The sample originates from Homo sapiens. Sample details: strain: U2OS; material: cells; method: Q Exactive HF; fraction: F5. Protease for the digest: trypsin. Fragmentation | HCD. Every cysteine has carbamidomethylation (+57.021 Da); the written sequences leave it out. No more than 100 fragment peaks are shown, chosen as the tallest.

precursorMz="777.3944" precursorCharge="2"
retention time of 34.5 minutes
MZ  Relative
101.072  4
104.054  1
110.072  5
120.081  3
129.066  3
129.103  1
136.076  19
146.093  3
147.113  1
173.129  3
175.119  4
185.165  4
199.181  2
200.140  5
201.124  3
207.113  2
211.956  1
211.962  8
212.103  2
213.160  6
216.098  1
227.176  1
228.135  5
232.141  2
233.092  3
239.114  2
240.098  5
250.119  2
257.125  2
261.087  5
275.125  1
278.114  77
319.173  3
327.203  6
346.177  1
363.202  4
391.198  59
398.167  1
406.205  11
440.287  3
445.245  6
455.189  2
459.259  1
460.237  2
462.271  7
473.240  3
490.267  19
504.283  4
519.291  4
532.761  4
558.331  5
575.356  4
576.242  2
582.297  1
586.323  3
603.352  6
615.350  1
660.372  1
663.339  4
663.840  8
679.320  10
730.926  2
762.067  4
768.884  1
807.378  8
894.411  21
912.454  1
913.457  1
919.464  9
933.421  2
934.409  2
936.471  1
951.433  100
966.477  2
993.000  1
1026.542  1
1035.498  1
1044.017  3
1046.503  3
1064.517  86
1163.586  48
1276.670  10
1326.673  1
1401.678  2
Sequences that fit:
#1 YNIVLGSQCISSGR (prob. 99%)
PTMs: only the fixed ones
Molecular formula: C65H108N20O22S
Protein match: E3 ubiquitin-protein ligase TRIM68 (TRIM68, Q6AZZ1)
Precursor neutral mass: 1552.774 Da
Identified fragments: 101.072 (immonium Q), 136.076 (immonium Y), 173.129 (internal IS-28), 175.119 (y1), 185.165 (internal IV-28), 200.140 (internal NI-28), 201.124 (internal IS), 213.160 (internal IV), 216.098 (internal SQ), 228.135 (internal NI), 232.141 (y2), 250.119 (a2), 261.087 (b2-17), 278.114 (b2), 319.173 (y3), 327.203 (internal NIV), 363.202 (a3), 391.198 (b3), 406.205 (y4), 440.287 (internal NIVL), 462.271 (a4), 473.240 (b4-17), 490.267 (b4), 519.291 (y5), 532.761 (y10^2+), 575.356 (a5), 582.297 (y11^2+), 586.323 (b5-17), 603.352 (b5), 660.372 (b6), 679.320 (y6), 768.884 (p-17^2+), 807.378 (y7), 894.411 (y8), 933.421 (y9-18), 934.409 (y9-17), 951.433 (y9), 1035.498 (b9), 1046.503 (y10-18), 1064.517 (y10), 1163.586 (y11), 1276.670 (y12)